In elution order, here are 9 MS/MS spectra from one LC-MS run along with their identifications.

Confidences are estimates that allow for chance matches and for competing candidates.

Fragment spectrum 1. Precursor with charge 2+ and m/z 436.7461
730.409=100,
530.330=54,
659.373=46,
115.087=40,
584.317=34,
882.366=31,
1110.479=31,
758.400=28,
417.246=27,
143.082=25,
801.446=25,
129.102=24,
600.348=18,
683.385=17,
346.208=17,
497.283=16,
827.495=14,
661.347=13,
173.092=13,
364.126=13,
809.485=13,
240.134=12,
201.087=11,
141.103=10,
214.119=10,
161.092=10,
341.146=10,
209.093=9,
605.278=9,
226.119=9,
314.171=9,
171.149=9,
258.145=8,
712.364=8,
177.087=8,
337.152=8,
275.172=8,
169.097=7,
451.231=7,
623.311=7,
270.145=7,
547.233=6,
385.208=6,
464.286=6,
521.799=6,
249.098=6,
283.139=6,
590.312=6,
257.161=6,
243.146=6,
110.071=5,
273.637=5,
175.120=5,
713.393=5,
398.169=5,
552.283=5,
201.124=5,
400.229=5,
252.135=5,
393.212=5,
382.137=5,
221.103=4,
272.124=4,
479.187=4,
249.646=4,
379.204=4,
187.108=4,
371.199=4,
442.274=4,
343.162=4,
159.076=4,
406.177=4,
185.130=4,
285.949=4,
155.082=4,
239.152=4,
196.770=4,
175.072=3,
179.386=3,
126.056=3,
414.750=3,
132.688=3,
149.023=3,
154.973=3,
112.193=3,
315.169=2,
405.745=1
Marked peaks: [(275.172, "y2 +QK"), (346.208, "y3 +A"), (417.246, "y4 +A"), (530.330, "y5 +L"), (659.373, "y6 +E"), (730.409, "y7 +A"), (801.446, "y8 +A"), (143.082, "b2 +AA"), (214.119, "b3 +A"), (343.162, "b4 +E"), (129.102, "y1-H2O"), (257.161, "y2-H2O"), (258.145, "y2-NH3"), (115.087, "a2"), (315.169, "a4"), (272.124, "internal AAE"), (314.171, "internal AEL"), (385.208, "internal AAEL")]
Interpretation: AAAELAAQK
Confidence in the match: very high, 99%
Other contenders: none
Matched intensity: 43%
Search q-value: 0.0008
Neutral mass: 871.478 Da

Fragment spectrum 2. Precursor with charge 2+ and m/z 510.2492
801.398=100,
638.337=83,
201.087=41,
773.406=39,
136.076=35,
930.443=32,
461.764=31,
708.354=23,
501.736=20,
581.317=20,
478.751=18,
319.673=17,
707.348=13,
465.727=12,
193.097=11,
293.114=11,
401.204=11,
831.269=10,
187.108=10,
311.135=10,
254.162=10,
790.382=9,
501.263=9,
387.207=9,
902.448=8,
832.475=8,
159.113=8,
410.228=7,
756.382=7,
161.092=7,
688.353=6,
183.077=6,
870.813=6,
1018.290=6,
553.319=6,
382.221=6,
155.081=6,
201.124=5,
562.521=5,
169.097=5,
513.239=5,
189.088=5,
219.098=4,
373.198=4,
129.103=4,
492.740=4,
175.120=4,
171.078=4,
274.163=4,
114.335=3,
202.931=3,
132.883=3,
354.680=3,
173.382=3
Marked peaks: [(219.098, "y2 +EA"), (254.162, "b2 +RP"), (382.221, "b3 +Q"), (581.317, "b5 +QA"), (638.337, "b6 +G"), (319.673, "b6^2+"), (801.398, "b7 +Y"), (401.204, "b7^2+"), (930.443, "b8 +E"), (465.727, "b8^2+"), (201.087, "y2-H2O"), (553.319, "a5"), (773.406, "a7"), (902.448, "a8"), (501.736, "prec-NH3^2+"), (293.114, "internal YE"), (136.076, "imm Y")]
Interpretation: RPQQAGYEA
Confidence in the match: very high, 99%
Other contenders: none
Matched intensity: 61%
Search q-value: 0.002
Neutral mass: 1018.484 Da

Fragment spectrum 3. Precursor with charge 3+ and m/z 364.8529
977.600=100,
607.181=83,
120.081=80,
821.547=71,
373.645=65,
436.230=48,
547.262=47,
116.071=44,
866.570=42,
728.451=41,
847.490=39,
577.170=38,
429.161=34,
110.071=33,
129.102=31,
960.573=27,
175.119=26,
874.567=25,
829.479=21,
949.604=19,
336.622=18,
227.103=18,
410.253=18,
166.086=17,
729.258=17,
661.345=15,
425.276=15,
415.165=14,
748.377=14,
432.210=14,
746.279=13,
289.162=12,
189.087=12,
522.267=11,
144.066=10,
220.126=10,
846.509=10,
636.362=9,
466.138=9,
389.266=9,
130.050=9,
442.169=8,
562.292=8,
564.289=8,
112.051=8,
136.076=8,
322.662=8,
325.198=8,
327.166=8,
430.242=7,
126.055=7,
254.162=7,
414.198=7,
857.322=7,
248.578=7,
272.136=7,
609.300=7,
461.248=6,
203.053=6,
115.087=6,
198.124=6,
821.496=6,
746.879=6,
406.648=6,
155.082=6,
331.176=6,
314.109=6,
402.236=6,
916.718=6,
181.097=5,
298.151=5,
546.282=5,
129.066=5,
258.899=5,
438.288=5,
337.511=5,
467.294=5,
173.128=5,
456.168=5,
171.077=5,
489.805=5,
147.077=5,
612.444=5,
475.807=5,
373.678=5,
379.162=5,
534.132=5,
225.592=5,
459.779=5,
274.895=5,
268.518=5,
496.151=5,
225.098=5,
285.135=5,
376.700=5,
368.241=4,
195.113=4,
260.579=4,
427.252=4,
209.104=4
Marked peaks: [(175.119, "y1 +R"), (289.162, "y2 +N"), (436.230, "y3 +F"), (564.289, "y4 +Q"), (661.345, "y5 +P"), (331.176, "y5^2+"), (748.377, "y6 +S"), (432.210, "b4"), (272.136, "y2-NH3"), (546.282, "y4-H2O"), (547.262, "y4-NH3"), (322.662, "y5-NH3^2+"), (327.166, "b3-H2O"), (414.198, "b4-H2O"), (189.087, "a2"), (120.081, "imm F")]
Interpretation: DTKSPQFNR
Confidence in the match: very high, 99%
Other contenders: none
Matched intensity: 21%
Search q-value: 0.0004
Neutral mass: 1091.537 Da

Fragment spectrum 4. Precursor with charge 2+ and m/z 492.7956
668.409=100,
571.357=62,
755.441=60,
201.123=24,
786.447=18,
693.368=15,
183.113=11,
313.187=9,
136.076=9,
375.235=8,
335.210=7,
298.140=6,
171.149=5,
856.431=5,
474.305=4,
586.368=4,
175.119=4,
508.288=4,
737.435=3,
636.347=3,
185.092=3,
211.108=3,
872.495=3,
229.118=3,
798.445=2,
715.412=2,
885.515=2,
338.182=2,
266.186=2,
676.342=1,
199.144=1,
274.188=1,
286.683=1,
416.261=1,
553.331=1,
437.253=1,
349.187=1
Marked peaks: [(175.119, "y1 +R"), (416.261, "y3 +IQ"), (586.368, "y5 +AV"), (715.412, "y6 +E"), (786.447, "y7 +A"), (885.515, "y8 +V"), (199.144, "b2 +VV"), (171.149, "a2")]
Interpretation: VVAEAVIQR
Confidence in the match: high, 90%
Other contenders: none
Matched intensity: 10%
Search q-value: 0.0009
Neutral mass: 983.577 Da
Likely interfering peptide: EVSPPVTVR/2 at m/z 492.28, with b2 229.118, y2 274.188, y3 375.235, y4 474.305, y5 571.357, y6 668.409, y7 755.441

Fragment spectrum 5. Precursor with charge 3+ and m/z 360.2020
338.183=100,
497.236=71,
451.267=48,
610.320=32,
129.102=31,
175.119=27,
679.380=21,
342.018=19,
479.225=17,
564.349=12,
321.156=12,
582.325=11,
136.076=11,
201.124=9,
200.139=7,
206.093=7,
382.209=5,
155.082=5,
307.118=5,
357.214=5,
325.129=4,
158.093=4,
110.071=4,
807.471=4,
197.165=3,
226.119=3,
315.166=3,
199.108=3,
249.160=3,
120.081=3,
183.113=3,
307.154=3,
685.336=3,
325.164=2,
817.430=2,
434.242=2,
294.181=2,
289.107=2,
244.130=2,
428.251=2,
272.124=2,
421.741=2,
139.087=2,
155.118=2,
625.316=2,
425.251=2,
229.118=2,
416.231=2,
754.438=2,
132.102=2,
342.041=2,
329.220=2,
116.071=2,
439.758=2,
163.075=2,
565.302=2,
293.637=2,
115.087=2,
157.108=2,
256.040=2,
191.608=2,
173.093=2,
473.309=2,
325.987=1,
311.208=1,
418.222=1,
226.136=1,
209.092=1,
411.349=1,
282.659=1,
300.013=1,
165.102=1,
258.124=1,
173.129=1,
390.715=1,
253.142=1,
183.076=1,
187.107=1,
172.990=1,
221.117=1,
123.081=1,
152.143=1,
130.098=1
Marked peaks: [(175.119, "y1 +R"), (338.183, "y2 +Y"), (451.267, "y3 +L"), (226.136, "y3^2+"), (564.349, "y4 +L"), (679.380, "y5 +D"), (807.471, "y6 +K"), (439.758, "y7^2+ +A"), (272.124, "b3 +EAA"), (258.124, "b5^2+ +KD"), (157.108, "y1-H2O"), (158.093, "y1-NH3"), (321.156, "y2-NH3"), (434.242, "y3-NH3"), (183.076, "b2-H2O"), (382.209, "b4-H2O"), (191.608, "b4-H2O^2+"), (497.236, "b5-H2O"), (610.320, "b6-H2O"), (173.093, "a2"), (244.130, "a3"), (200.139, "internal AK"), (201.124, "internal DL-CO"), (229.118, "internal DL"), (315.166, "internal AKD"), (357.214, "internal KDL"), (428.251, "internal AKDL"), (136.076, "imm Y")]
Interpretation: EAAKDLLYR
Confidence in the match: very high, 99%
Other contenders: none
Matched intensity: 68%
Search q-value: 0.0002
Neutral mass: 1077.584 Da

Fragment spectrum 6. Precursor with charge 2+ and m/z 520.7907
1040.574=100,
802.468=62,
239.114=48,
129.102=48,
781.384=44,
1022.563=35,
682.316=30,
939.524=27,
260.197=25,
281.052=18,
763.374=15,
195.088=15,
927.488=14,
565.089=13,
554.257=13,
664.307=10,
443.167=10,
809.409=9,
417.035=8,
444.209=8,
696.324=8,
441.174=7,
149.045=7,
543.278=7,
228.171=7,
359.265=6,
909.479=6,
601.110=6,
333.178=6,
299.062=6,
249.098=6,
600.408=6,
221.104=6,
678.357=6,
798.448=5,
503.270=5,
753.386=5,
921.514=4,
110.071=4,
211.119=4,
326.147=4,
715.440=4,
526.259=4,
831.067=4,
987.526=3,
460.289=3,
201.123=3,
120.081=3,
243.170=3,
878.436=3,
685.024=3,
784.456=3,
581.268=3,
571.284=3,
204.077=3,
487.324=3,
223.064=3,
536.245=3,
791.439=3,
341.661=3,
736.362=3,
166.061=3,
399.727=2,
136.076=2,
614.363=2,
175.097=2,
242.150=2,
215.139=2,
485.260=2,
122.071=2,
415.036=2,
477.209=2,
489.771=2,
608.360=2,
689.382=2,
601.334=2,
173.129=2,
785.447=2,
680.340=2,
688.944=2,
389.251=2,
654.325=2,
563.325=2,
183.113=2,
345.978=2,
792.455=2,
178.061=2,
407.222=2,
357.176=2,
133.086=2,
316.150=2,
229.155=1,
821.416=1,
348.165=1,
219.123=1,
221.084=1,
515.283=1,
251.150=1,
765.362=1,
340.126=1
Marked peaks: [(260.197, "y2 +KL"), (359.265, "y3 +V"), (487.324, "y4 +Q"), (600.408, "y5 +I"), (715.440, "y6 +D"), (802.468, "y7 +S"), (939.524, "y8 +H"), (239.114, "b2 +TH"), (326.147, "b3 +S"), (441.174, "b4 +D"), (554.257, "b5 +I"), (682.316, "b6 +Q"), (341.661, "b6^2+"), (781.384, "b7 +V"), (909.479, "b8 +K"), (243.170, "y2-NH3"), (784.456, "y7-H2O"), (785.447, "y7-NH3"), (921.514, "y8-H2O"), (221.104, "b2-H2O"), (536.245, "b5-H2O"), (664.307, "b6-H2O"), (763.374, "b7-H2O"), (211.119, "a2"), (526.259, "a5"), (654.325, "a6"), (753.386, "a7"), (1040.574, "prec"), (228.171, "internal VK"), (242.150, "internal IQ"), (316.150, "internal SDI"), (340.126, "internal HSD"), (357.176, "internal DIQ"), (444.209, "internal SDIQ"), (110.071, "imm H")]
Interpretation: THSDIQVKL
Confidence in the match: very high, 99%
Other contenders: none
Matched intensity: 59%
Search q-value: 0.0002
Neutral mass: 1039.567 Da

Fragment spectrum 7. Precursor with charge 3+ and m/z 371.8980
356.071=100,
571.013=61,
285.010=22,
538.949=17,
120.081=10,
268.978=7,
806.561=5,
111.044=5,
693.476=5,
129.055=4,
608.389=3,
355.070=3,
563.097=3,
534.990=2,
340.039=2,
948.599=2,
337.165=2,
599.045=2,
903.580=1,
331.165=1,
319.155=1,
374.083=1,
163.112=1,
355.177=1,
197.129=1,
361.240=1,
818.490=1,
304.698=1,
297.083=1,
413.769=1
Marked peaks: [(903.580, "y7"), (608.389, "b5"), (304.698, "b5^2+"), (361.240, "b6^2+ +I"), (948.599, "b8 +VQ"), (120.081, "imm F")]
Interpretation: (-17.03)-QVIRKIVQF
Confidence in the match: high, 90%
Other contenders: none
Matched intensity: 7%
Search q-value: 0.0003
Neutral mass: 1112.672 Da

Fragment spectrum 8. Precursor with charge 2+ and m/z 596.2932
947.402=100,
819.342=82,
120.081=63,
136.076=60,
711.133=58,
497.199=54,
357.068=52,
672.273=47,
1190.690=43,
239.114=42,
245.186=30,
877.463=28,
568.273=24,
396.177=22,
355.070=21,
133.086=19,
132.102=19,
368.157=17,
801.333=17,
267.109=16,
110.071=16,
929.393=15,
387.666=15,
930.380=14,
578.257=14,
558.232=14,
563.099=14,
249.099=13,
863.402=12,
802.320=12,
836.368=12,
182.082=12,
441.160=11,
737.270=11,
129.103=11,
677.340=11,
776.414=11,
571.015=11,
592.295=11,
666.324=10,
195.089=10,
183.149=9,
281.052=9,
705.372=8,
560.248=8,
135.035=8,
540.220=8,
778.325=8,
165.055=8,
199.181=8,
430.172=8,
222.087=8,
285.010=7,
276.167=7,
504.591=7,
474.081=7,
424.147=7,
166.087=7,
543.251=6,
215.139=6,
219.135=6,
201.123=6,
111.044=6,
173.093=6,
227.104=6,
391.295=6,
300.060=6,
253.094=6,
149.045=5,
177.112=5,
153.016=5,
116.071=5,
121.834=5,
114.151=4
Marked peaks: [(132.102, "y1 +L"), (245.186, "y2 +L"), (267.109, "b2 +EH"), (430.172, "b3 +Y"), (558.232, "b4 +Q"), (672.273, "b5 +N"), (819.342, "b6 +F"), (947.402, "b7 +Q"), (249.099, "b2-H2O"), (540.220, "b4-H2O"), (801.333, "b6-H2O"), (802.320, "b6-NH3"), (929.393, "b7-H2O"), (930.380, "b7-NH3"), (239.114, "a2"), (110.071, "imm H"), (120.081, "imm F"), (136.076, "imm Y")]
Interpretation: EHYQNFQLL
Confidence in the match: very high, 99%
Other contenders: none
Matched intensity: 44%
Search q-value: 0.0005
Neutral mass: 1190.572 Da

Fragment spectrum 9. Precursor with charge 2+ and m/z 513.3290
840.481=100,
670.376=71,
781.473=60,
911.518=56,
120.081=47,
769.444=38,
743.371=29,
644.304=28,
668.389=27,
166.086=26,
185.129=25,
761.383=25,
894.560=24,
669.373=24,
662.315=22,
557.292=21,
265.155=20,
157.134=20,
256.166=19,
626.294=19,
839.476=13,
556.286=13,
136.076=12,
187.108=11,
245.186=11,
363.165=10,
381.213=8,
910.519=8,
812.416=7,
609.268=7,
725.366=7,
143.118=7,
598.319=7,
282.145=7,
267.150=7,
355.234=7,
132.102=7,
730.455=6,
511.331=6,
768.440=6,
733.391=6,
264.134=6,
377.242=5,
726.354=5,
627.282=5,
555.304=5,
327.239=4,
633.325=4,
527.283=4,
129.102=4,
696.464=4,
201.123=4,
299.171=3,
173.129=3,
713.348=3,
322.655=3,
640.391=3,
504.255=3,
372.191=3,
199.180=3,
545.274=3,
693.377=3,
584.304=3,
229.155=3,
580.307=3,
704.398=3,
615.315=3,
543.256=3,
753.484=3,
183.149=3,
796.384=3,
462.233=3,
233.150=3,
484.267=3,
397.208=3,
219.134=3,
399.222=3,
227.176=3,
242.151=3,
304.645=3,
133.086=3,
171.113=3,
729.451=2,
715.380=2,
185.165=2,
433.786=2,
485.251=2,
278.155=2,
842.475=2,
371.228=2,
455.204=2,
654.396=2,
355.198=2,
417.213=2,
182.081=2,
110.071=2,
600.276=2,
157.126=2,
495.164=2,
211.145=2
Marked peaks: [(132.102, "y1 +L"), (245.186, "y2 +L"), (484.267, "b4"), (555.304, "b5 +A"), (278.155, "b5^2+"), (668.389, "b6 +I"), (781.473, "b7 +I"), (894.560, "b8 +L"), (227.176, "y2-H2O"), (640.391, "a6"), (110.071, "imm H"), (120.081, "imm F")]
Interpretation: KAFHAIILL
Confidence in the match: high, 95%
Other contenders: none
Matched intensity: 18%
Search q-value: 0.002
Neutral mass: 1024.643 Da
Likely interfering peptide: IAAVIARFY/2 at m/z 512.30, with y1 182.081, b2 185.129, b3 256.166, b4 355.234, y3 485.251, y4 556.286, y5 669.373, y6 768.440, y7 839.476, y8 910.519

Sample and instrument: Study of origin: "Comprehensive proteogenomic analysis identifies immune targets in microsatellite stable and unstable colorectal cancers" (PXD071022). The sample under study is from Homo sapiens. HLA class I immunopeptidomics of primary colorectal tumours was combined with matched RNA-seq. The aim was to find tumour-associated and aberrantly expressed tumour-specific antigens, and to test whether microsatellite-stable tumours are antigen poor compared with microsatellite-unstable ones. Each tumour gave one immunoprecipitation, injected twice. Sample details: material: primary tumor tissue (colon); clinical group: colorectal adenocarcinoma; extract: HLA class I peptides (W6/32 immunoprecipitation). Protease digestion: not performed. Acquisition was done on Orbitrap Ascend.